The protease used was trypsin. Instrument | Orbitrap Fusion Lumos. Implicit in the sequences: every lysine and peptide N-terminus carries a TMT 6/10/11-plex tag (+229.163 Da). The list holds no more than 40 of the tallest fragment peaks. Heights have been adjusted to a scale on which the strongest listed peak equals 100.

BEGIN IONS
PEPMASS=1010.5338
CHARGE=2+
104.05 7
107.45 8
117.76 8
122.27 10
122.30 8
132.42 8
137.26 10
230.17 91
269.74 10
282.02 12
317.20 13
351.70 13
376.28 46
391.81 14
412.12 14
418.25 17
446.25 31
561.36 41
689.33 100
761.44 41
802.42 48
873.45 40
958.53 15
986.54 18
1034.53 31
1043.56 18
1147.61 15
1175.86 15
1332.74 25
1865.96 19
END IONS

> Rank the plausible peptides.
SEQDLALGTDAEGQK (confident)

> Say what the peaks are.
376.28: y1, 561.36: y3, 761.44: y5, 1034.53: y8, 1147.61: y9, 317.20: b1, 446.25: b2, 689.33: b4, 802.42: b5, 873.45: b6, 986.54: b7, 1043.56: b8, 418.25: a2, 230.17: whole tag

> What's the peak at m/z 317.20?
The peak at m/z 317.20 is b1: the first residue (S), charge 1+.